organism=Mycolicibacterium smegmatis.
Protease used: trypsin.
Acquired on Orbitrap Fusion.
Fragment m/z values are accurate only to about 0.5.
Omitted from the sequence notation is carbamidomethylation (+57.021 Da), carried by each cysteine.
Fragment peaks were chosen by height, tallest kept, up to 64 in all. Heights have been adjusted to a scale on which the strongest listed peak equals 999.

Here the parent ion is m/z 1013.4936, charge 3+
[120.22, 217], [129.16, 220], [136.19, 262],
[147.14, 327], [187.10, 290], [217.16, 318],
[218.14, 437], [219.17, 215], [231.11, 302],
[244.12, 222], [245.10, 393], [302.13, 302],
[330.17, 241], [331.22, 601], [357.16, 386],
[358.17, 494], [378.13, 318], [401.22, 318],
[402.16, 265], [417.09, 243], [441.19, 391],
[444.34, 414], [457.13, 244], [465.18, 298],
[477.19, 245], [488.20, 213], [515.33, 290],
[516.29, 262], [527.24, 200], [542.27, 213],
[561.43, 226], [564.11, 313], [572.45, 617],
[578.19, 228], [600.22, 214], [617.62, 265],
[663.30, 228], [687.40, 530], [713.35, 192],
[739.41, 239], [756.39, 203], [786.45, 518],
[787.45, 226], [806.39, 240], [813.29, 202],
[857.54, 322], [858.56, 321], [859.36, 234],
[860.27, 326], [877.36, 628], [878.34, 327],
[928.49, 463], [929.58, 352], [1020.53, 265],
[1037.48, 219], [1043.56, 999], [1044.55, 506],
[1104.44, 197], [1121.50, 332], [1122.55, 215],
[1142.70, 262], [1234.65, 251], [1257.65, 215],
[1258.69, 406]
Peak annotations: 147.14 (y1 +K), 218.14 (y2 +A), 331.22 (y3 +L), 444.34 (y4 +I), 515.33 (y5 +A), 572.45 (y6 +G), 687.40 (y7 +D), 786.45 (y8 +V), 857.54 (y9 +A), 928.49 (y10 +A), 1043.56 (y11 +D), 1142.70 (y12 +V), 1257.65 (y13 +D), 465.18 (b4), 578.19 (b5 +L), 806.39 (b8 +GGN), 877.36 (b9 +A), 1121.50 (b11 +PF), 561.43 (b11²⁺), 1234.65 (b12 +I), 129.16 (y1-H2O), 713.35 (y15-H2O²⁺), 1104.44 (b11-NH3), 120.22 (immonium F), 787.45 (y8 M+1), 878.34 (b9 M+1), 929.58 (y10 M+1), 1044.55 (y11 M+1), 1122.55 (b11 M+1)
Putative peptide: TSM[+15.9949]ELGGNAPFIVFDDADVDAAVDGAILAK - 99%
Modified residues: oxidation on M3; Mass error: -0.0 ppm; Bond coverage: 19 of 29; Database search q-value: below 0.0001; Taxon: Mycolicibacterium smegmatis; Observed mass: 3037.459 Da; Order taken from the database: T1-E4, G6-N8, P10-F11, V13-A17